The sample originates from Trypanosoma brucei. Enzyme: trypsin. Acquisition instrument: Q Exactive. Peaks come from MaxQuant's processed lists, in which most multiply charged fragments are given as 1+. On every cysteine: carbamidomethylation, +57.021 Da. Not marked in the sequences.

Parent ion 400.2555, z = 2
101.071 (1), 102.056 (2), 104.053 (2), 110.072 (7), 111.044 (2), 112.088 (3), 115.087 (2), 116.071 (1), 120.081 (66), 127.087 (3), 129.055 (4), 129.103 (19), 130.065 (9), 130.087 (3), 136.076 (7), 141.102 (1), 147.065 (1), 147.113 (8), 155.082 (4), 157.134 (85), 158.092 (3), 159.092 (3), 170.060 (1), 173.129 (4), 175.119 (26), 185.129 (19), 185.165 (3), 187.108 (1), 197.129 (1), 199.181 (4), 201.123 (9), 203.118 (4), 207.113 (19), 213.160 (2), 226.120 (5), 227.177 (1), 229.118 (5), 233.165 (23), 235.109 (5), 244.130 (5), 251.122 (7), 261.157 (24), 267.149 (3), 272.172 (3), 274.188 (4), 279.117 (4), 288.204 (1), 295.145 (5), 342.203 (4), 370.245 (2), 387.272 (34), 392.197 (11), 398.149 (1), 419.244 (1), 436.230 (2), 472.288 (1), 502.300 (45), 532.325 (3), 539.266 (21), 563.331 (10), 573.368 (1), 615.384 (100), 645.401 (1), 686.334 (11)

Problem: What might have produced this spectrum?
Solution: AIIDLVR
Confidence: 0.85
Lower-ranked matches: ALLDIVR (0.15)

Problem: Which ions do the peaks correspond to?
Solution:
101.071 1 ?
102.056 2 ?
104.053 2 ?
110.072 7 ?
111.044 2 ?
112.088 3 immonium R-NH3
115.087 2 ?
116.071 1 ?
120.081 66 ?
127.087 3 ?
129.055 4 ?
129.103 19 ?
130.065 9 ?
130.087 3 ?
136.076 7 ?
141.102 1 ?
147.065 1 ?
147.113 8 ?
155.082 4 ?
157.134 85 a2
158.092 3 y1-NH3
159.092 3 ?
170.060 1 ?
173.129 4 ?
175.119 26 y1
185.129 19 b2
185.165 3 int(LV-CO)
187.108 1 ?
197.129 1 ?
199.181 4 int(II-CO)
201.123 9 int(ID-CO)
203.118 4 ?
207.113 19 ?
213.160 2 int(LV)
226.120 5 ?
227.177 1 int(II)
229.118 5 int(ID)
233.165 23 ?
235.109 5 ?
244.130 5 ?
251.122 7 ?
261.157 24 ?
267.149 3 ?
272.172 3 ?
274.188 4 y2
279.117 4 ?
288.204 1 ?
295.145 5 ?
342.203 4 int(IID)
370.245 2 y3-NH3
387.272 34 y3
392.197 11 ?
398.149 1 ?
419.244 1 ?
436.230 2 ?
472.288 1 ?
502.300 45 y4
532.325 3 ?
539.266 21 ?
563.331 10 ?
573.368 1 ?
615.384 100 y5
645.401 1 ?
686.334 11 ?

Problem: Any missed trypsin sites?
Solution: No, none.